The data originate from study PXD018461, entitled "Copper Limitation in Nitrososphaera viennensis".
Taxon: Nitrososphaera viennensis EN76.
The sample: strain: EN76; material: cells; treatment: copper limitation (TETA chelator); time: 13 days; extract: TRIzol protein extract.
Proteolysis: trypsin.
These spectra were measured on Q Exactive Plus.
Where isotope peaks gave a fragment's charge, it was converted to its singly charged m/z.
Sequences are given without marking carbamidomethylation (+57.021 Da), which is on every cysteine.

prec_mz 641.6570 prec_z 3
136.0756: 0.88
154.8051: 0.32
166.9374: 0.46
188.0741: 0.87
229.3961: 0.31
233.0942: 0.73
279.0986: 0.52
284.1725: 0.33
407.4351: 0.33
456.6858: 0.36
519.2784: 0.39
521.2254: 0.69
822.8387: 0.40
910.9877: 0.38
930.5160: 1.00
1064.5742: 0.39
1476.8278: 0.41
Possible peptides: {"MEDYLEVIYELIQHK": 0.60}
Observed mass: 1921.949 Da
Peak labels: {"136.0756": "imm(Y)", "233.0942": "a2", "284.1725": "y2", "519.2784": "int. IYEL", "521.2254": "int. EDYL", "930.5160": "y7"}